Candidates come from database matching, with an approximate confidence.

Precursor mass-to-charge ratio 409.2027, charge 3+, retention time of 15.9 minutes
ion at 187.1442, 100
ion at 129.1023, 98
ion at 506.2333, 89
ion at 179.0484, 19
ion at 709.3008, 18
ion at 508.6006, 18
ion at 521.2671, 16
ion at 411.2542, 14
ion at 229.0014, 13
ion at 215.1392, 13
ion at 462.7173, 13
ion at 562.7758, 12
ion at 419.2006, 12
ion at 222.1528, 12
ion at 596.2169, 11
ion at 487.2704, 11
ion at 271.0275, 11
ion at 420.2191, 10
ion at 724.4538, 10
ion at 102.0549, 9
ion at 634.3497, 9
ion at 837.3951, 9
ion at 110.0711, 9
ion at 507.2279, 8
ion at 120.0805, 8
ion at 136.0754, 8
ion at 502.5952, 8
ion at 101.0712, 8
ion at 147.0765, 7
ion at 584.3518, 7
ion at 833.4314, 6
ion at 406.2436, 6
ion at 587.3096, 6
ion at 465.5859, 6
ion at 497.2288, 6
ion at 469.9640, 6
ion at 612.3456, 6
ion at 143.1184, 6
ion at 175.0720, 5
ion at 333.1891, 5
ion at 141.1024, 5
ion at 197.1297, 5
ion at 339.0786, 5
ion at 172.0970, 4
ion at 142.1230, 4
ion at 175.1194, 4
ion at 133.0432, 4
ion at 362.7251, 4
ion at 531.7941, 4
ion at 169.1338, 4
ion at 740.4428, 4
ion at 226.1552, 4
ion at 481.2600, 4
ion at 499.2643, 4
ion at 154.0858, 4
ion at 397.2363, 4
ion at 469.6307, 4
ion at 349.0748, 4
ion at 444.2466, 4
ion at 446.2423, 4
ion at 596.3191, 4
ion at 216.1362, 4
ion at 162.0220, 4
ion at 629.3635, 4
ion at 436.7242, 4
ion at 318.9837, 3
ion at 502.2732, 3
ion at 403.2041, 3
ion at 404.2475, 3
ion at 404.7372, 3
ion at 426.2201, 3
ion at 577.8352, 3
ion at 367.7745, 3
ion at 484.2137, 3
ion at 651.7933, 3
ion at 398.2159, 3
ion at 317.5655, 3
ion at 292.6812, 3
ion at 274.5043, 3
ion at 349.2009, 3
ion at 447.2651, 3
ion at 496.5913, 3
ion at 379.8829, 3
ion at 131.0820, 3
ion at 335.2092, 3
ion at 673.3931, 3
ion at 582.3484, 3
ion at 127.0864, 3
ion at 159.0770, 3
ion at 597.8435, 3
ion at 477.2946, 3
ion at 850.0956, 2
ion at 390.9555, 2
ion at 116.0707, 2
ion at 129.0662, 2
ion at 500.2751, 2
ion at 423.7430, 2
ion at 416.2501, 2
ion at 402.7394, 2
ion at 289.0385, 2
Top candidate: TISSKLKEC(+57.02)C(+57.02)
Confidence: 99%
Modifications: carbamidomethylation on C9 and carbamidomethylation on C10 | Monoisotopic mass: 1224.5842 Da | Precursor mass error: +1.7 ppm | Explained intensity: 39% | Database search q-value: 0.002 | Species: Bos taurus | Measured neutral mass: 1224.586 Da | Residues the ladder does not order: K7-E8
Marked peaks: 102.0549: imm E, 133.0432: imm C(cam), 179.0484: y1, 187.1442: a2, 197.1297: b2-H2O, 215.1392: b2, 339.0786: y2, 416.2501: int ISSK, 419.2006: y6++, 462.7173: y7++, 497.2288: y8-H2O++, 500.2751: b5-NH3, 506.2333: y8++, 562.7758: y9++, 596.2169: y4, 709.3008: y5, 837.3951: y6

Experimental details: The sample is from Homo sapiens. Keep in mind that nobody digested this sample with a protease before measuring it. Data were collected on Orbitrap Exploris 480.